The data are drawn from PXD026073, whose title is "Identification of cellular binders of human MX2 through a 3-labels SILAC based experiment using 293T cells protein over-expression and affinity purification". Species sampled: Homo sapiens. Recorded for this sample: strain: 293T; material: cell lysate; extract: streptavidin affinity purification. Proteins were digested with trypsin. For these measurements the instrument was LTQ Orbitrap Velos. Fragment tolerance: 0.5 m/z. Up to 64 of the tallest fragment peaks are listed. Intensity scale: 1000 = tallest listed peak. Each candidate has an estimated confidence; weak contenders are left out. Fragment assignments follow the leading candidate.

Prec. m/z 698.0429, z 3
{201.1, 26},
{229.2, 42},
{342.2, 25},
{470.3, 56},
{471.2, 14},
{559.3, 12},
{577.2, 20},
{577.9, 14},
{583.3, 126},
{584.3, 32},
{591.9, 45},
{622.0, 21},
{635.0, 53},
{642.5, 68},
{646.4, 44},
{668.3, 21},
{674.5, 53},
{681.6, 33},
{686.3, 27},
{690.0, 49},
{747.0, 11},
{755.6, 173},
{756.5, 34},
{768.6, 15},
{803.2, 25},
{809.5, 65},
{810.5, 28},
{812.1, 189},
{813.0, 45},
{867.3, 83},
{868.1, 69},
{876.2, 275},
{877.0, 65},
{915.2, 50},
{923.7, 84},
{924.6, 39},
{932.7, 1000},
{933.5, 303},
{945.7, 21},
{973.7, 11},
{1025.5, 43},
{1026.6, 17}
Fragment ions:
201.1 a2
229.2 b2
342.2 b3
559.3 y4
583.3 b5
584.3 b5+i
591.9 b10(2+)
635.0 y10(2+)
642.5 b11(2+)
646.4 y5
690.0 y11-H2O(2+)
755.6 y12(2+)
809.5 y6
810.5 y6+i
812.1 y13(2+)
867.3 y14-H2O(2+)
876.2 y14(2+)
923.7 y15-H2O(2+)
932.7 y15(2+)
1025.5 y8
1026.6 y8+i
Rank 1: [Delta:H(2)C(2)]-AMLQLLQDKDTYSWLLK
ID confidence: 85%
Other contenders: another sequence or form (15%)
PTMs: an acetaldehyde adduct on the N-terminus | Mass error: -0.3 ppm | Share of listed intensity explained: 72% | Bond coverage: 10 of 16 | Protein match: Interferon-induced GTP-binding protein Mx1 (MX1, P20591)